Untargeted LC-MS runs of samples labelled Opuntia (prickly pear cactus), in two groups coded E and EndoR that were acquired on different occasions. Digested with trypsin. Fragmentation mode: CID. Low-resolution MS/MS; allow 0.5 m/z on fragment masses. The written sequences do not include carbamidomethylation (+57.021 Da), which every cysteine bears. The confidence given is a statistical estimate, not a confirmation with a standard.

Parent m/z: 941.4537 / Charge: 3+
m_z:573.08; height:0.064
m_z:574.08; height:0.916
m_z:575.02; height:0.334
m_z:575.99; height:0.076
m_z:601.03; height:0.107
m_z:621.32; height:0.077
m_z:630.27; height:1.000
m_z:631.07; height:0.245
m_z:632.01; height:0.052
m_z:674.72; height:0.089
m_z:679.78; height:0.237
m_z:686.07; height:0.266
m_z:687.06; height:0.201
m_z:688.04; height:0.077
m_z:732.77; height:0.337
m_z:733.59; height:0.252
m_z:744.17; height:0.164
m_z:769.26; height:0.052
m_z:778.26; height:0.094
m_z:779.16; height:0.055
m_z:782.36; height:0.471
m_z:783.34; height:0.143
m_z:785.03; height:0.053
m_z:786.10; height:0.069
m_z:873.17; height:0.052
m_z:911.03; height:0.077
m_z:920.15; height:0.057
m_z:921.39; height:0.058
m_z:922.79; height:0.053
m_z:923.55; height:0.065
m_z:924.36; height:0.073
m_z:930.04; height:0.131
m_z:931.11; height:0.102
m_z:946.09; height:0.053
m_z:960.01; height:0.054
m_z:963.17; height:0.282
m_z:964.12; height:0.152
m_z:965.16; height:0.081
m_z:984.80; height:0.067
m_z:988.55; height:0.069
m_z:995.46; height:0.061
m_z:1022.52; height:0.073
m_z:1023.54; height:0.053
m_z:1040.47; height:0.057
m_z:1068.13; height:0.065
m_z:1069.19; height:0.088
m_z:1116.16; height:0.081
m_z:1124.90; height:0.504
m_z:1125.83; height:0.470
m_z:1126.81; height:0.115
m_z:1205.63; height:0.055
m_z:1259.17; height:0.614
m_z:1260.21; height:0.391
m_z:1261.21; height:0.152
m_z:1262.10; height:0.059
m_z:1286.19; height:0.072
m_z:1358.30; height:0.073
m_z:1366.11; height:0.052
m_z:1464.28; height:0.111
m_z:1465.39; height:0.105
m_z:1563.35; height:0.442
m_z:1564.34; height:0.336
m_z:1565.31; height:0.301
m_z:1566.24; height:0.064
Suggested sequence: LFPCLFGQPSSMVVPSDSEGLPSDQK, 90%
Elemental formula: C124H192N30O41S2; Calculated mass: 2821.3303 Da; Precursor error: +3.2 ppm; Bond coverage: 9 of 25; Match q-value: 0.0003; Measured neutral mass: 2821.339 Da
Fragment assignments:
y5	574.08
y7	744.17
y8	873.17
y9	960.01
y12	1259.17
y12++	630.27
y13	1358.30
y13++	679.78
y18++	930.04
b6	778.26
b8	963.17
b13	1464.28
b13++	732.77
b14	1563.35
b14++	782.36
b20++	1068.13
b21++	1124.90
b8-NH3	946.09
b17-H2O++	922.79
y5 isotope	575.02
b6 isotope	779.16
b8 isotope	964.12
y12 isotope	1260.21
b13 isotope	1465.39
b14 isotope	1564.34